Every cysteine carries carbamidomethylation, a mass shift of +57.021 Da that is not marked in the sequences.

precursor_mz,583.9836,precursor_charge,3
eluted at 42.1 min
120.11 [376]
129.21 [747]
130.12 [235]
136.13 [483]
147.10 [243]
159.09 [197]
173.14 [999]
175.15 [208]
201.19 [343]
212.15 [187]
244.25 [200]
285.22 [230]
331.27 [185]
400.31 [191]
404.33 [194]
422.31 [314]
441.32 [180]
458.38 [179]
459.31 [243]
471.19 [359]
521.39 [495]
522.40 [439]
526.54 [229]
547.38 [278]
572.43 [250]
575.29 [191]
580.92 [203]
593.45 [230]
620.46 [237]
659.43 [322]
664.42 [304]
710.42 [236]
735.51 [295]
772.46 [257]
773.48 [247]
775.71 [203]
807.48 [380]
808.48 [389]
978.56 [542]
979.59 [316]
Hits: {"SLSDKQIPNFVVSTSK": "99%"}
Mods: none; Chemical formula: C77H128N20O26; Precursor error: -1.1 ppm; Bond coverage: 8 of 15; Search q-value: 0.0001; Precursor neutral mass: 1748.929 Da
Interpreted peaks:
120.11 [376] <imm(F)>
129.21 [747] <y1-H2O>
130.12 [235] <unassigned>
136.13 [483] <unassigned>
147.10 [243] <y1>
159.09 [197] <unassigned>
173.14 [999] <a2>
175.15 [208] <unassigned>
201.19 [343] <b2>
212.15 [187] <unassigned>
244.25 [200] <unassigned>
285.22 [230] <unassigned>
331.27 [185] <unassigned>
400.31 [191] <unassigned>
404.33 [194] <y4-H2O>
422.31 [314] <y4>
441.32 [180] <y8^2+>
458.38 [179] <unassigned>
459.31 [243] <unassigned>
471.19 [359] <unassigned>
521.39 [495] <y5>
522.40 [439] <unassigned>
526.54 [229] <unassigned>
547.38 [278] <unassigned>
572.43 [250] <unassigned>
575.29 [191] <unassigned>
580.92 [203] <unassigned>
593.45 [230] <unassigned>
620.46 [237] <y6>
659.43 [322] <b6>
664.42 [304] <unassigned>
710.42 [236] <unassigned>
735.51 [295] <unassigned>
772.46 [257] <b7>
773.48 [247] <unassigned>
775.71 [203] <y14^2+>
807.48 [380] <unassigned>
808.48 [389] <unassigned>
978.56 [542] <y9>
979.59 [316] <y9 13C>

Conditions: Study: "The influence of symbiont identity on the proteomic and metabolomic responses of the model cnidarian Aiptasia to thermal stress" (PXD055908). Organism of origin: Exaiptasia diaphana. Protein digestion was performed with trypsin. The instrument was Orbitrap Fusion Lumos, and the fragmentation method was HCD. MS2 resolution: low (0.5 m/z tolerance).